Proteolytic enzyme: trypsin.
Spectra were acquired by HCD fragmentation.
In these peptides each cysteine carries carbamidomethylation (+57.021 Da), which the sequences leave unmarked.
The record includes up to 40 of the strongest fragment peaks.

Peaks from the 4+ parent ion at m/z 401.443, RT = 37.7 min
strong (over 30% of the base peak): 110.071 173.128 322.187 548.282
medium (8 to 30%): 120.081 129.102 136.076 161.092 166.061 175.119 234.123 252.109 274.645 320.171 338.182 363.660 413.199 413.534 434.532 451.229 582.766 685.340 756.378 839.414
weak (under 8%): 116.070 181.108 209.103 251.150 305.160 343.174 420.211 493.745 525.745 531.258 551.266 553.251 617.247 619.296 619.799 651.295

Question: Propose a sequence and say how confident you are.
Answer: TSIHNFM[Oxidation]AHPEFR
Match confidence: secure

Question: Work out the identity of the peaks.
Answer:
imm(H) 110.071
imm(F) 120.081
a2+ 161.092
y1+ 175.119
int AH-CO 181.108
int AH 209.103
int IH 251.150
int HN 252.109
y4++ 274.645
y2-NH3+ 305.160
int SIH-H2O 320.171
y2+ 322.187
int SIH 338.182
y5++ 343.174
y10+++ 434.532
y3+ 451.229
y8-CH4SO++ 493.745
y8++ 525.745
y4-NH3+ 531.258
y4+ 548.282
y9++ 582.766
y10-CH4SO++ 619.296
y10-CH4SO++ isotope 619.799
y10++ 651.295
y5+ 685.340
y6+ 756.378
y7-CH4SO+ 839.414

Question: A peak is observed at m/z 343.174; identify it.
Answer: The peak at m/z 343.174 comes from y5++, that is, the last 5 residues (HPEFR), charge 2+.